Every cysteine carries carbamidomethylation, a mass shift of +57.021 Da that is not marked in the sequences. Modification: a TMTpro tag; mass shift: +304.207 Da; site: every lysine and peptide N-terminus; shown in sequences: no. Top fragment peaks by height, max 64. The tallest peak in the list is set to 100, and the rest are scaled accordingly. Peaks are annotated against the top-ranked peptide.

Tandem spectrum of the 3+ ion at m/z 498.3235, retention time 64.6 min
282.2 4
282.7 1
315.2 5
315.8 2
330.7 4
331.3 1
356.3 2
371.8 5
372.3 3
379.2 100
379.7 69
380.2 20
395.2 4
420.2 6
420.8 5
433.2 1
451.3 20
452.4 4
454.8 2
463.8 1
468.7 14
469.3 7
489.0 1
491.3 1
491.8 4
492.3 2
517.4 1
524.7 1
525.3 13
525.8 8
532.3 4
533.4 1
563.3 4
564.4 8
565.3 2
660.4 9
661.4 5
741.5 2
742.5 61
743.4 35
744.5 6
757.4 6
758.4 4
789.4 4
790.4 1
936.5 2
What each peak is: b4^2+ (372.3); b1 (420.2); y1 (451.3); y1 isotope (452.4); y2 (564.4); y2 isotope (565.3)
Peptide candidates:
1) DLPLVSIK [90%]
Mods: only the fixed ones
Formula: C57[13C]14H123N11[15N]4O18
Calculated monoisotopic mass: 1491.9522 Da
Mass error: -2.3 ppm
Bond coverage: 4 of 7
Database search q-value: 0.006
Protein match: Centrosomal protein of 78 kDa (CEP78, Q5JTW2)
Position in protein: 67-74
Order taken from the database: L2-L4, V5-S6

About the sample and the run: Sample species: Homo sapiens. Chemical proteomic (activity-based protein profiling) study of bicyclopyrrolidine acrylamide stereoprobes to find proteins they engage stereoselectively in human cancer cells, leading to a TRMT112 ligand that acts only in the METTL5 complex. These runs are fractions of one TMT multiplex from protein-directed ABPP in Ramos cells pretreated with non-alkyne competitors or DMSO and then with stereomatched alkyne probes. Conditions of this sample: strain: Ramos; material: cells; extract: streptavidin enrichment of probe-labelled proteins (protein-directed ABPP); method: TMT multiplex, MS3, Orbitrap; multiplexed conditions: DMSO or competitors FWG-1A, FWG-1B, FWG-2A, FWG-2B (50 µM, 3 h) followed by alkyne probes FWG-3A, FWG-3B, FWG-4A, FWG-4B (10 µM, 1 h); fraction: 08. The digest was prepared with trypsin. The method of fragmentation was CID. Fragment masses are of low resolution, good to about 0.5 m/z.